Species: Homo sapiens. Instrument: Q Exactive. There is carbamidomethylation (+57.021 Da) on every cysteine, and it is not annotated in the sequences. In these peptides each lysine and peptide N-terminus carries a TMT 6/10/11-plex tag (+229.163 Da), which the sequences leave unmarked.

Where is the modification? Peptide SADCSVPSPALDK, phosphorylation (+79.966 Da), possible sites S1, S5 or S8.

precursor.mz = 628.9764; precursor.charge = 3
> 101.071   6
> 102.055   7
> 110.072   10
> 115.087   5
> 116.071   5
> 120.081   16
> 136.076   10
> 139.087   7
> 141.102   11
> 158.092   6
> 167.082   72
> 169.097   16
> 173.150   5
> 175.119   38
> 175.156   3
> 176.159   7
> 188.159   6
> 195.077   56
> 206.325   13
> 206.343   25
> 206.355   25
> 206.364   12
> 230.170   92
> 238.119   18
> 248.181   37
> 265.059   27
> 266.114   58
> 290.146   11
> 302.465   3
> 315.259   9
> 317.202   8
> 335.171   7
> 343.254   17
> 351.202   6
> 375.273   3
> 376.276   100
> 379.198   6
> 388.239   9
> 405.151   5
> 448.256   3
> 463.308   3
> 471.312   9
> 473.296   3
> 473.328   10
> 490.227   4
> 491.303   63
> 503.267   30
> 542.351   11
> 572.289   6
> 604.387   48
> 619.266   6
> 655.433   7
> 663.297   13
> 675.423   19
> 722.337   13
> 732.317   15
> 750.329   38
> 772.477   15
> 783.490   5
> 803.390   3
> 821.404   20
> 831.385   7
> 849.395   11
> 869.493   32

It sits on S8: SADCSVPS(ph)PALDK. For b5 at 750.329 and b6 at 849.395, S8 gives a match and placement on S5 gives none. Checked against b3 at 503.267, b4 at 663.297 and b5 at 750.329: S8 fits, no fit for S1.

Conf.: 0.99
Fragment assignments: cleaved tag at 230.170; b1 at 317.202; y1 at 376.276; b2 at 388.239; y2-H2O at 473.296; y2 at 491.303; b3 at 503.267; y3 at 604.387; b4 at 663.297; y4 at 675.423; a5 at 722.337; b5-H2O at 732.317; b5 at 750.329; y5 at 772.477; a6 at 821.404; b6-H2O at 831.385; b6 at 849.395